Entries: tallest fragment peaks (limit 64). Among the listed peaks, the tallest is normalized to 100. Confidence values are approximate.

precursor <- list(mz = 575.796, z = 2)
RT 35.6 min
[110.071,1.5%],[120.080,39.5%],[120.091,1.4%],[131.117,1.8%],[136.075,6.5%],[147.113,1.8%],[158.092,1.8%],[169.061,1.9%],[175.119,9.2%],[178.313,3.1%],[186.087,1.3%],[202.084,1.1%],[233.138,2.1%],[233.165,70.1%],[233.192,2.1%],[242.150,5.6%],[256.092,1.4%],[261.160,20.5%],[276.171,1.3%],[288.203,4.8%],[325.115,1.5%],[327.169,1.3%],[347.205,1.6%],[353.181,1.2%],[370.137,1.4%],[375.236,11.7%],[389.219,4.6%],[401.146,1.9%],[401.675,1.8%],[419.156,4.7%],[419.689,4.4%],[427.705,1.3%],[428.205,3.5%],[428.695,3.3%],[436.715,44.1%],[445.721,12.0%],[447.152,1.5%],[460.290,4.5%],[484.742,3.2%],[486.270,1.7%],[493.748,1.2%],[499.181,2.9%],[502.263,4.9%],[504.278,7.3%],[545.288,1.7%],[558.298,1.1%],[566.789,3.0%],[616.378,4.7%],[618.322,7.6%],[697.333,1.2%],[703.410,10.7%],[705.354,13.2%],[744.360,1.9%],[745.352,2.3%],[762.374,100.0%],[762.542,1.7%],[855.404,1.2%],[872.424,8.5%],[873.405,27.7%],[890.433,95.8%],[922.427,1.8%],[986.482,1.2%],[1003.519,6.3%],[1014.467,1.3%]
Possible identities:
  FLQGSNESLR (99%)
Chemical formula: C49H79N15O17
Monoisotopic mass: 1149.5778 Da
Intensity explained: 85%
What each peak is:
120.080  F immonium
158.092  y1-NH3
175.119  y1
186.087  int. QG
202.084  int. SN
233.165  a2
242.150  int. LQ
261.160  b2
288.203  y2
353.181  y6++
375.236  y3
389.219  b3
436.715  y8-H2O++
445.721  y8++
486.270  y4-H2O
493.748  y9-NH3++
502.263  y9++
504.278  y4
566.789  parent-H2O++
618.322  y5
705.354  y6
744.360  y7-H2O
745.352  y7-NH3
762.374  y7
872.424  y8-H2O
873.405  y8-NH3
890.433  y8
1003.519  y9

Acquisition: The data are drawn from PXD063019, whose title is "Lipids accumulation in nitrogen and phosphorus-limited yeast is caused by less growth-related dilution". The study covers Yarrowia lipolytica and Rhodotorula toruloides. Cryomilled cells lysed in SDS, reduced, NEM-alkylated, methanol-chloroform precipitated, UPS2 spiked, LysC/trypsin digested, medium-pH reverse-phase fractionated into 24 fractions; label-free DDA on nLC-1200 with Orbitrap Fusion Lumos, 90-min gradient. Recorded for this sample: strain: IFO0880; material: cells; method: label-free data-dependent acquisition, Orbitrap Fusion Lumos. Enzyme used for proteolysis: trypsin. Fragmented by HCD.